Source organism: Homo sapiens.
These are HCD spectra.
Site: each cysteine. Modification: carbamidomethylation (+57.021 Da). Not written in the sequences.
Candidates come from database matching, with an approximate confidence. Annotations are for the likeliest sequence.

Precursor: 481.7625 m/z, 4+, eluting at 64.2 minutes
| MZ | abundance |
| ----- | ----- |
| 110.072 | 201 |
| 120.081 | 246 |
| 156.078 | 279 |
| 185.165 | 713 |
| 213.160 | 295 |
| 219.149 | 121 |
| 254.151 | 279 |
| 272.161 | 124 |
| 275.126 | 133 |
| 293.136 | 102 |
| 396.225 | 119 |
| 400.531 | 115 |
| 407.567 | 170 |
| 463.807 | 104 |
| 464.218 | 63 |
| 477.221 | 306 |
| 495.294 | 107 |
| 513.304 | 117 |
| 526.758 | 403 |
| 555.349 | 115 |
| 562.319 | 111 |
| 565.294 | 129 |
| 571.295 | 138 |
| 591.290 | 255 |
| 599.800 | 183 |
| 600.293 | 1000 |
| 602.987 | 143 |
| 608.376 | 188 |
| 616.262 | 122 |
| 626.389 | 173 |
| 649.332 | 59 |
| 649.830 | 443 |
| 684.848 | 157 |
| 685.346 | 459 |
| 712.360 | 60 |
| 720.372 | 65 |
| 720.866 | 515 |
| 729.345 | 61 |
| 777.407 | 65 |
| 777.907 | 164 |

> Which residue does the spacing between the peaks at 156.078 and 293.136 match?
Taking the difference yields 137.058, in agreement with histidine (H), residue mass 137.059.

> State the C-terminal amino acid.
H, that is, histidine.

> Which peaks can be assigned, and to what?
156.08: y1 +H | 293.14: y2 +H | 616.26: y5 +HAD | 729.35: y6 +L | 477.22: y8^2 +SH | 526.76: y9^2 +V | 600.29: y10^2 +F | 400.53: y10^3 | 649.83: y11^2 +V | 685.35: y12^2 +A | 720.87: y13^2 +A | 777.41: y14^2 +L | 571.30: y16^3 +GT | 213.16: b2 +VL | 555.35: b6 | 626.39: b7 +A | 275.13: y2-H2O | 591.29: y10-H2O^2 | 608.38: b7-H2O | 185.17: a2 | 254.15: int(LGT-H2O) | 272.16: int(LGT) | 110.07: imm H | 120.08: imm F

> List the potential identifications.
VLGTLAAVFVSHLHADHH
Match confidence: confident
Alternative assignments: nothing close

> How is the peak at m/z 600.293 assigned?
m/z 600.293 is y10^2: the last 10 residues (FVSHLHADHH), charge 2+.

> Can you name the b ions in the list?
b2, b6 and b7.